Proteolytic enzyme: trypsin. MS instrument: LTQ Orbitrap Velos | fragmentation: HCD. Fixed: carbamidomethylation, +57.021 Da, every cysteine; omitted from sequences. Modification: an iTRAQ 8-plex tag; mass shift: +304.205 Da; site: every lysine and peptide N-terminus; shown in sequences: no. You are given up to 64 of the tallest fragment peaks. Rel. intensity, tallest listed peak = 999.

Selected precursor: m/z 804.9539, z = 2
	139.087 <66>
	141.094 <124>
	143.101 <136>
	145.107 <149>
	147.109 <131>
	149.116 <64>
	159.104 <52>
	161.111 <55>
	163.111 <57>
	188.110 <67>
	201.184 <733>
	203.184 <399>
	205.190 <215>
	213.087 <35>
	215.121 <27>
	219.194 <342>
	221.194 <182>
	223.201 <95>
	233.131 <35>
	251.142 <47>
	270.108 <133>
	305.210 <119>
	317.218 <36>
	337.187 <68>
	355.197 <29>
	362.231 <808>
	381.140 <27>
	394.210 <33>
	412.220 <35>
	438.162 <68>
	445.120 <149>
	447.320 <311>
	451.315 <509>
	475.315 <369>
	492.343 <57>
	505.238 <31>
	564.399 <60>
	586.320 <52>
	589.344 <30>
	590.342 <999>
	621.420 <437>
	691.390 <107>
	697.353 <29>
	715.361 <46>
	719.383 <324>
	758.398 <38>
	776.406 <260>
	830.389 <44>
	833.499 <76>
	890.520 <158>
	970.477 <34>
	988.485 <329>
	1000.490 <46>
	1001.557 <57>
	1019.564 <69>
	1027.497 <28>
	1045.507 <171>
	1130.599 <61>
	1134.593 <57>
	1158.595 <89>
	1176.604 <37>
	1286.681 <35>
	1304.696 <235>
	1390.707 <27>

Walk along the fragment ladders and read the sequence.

Converting the precursor at m/z 804.9539 (2+) to neutral mass gives 1607.893 Da.

y fragments, read from the C-terminus, starting with one water and one proton (19.018):
y1 451.315: +432.297 = K(+304.21)
y2 564.399: +113.084 = L/I
y3 621.420: +57.021 = G
y5 833.499: +212.079 = possibly D + P (order not shown)
y6 890.520: +57.021 = G
y7 1019.564: +129.044 = E
y8 1134.593: +115.029 = D
Delta (MH+ - last y): 474.31 = possibly A + V, or G + L/I, after taking off the terminal +304.21 (order not shown)

In the b series, reading runs from the N-terminus and begins at a proton (1.007):
b1 362.231: +361.224 = G with the terminal +304.21
b2 475.315: +113.084 = L/I
b3 590.342: +115.027 = D
b4 719.383: +129.041 = E
b5 776.406: +57.023 = G
b7 988.485: +212.079 = possibly D + P (order not shown)
b8 1045.507: +57.022 = G
b9 1158.595: +113.088 = L/I
From: last b ion; to: whole peptide (MH+ - H2O); difference: 432.29 = K(+304.21)

Partial sequence: GLDEG{212.079}GLK. I and L are not distinguished.

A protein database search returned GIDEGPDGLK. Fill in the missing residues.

- PD: calculated 212.080, observed 212.079
Calculated mass 1607.898 Da; observed 1607.893 Da.

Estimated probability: 0.99
Explained peaks: int. PD (213.087); int. GPD (270.108); whole tag (305.210); b1 (362.231); a2 (447.320); y1 (451.315); b2 (475.315); y2 (564.399); b3 (590.342); y3 (621.420); a4 (691.390); b4 (719.383); b5-H2O (758.398); b5 (776.406); y5 (833.499); y6 (890.520); b7-H2O (970.477); b7 (988.485); y7-H2O (1001.557); y7 (1019.564); b8-H2O (1027.497); b8 (1045.507); a9 (1130.599); y8 (1134.593); b9 (1158.595)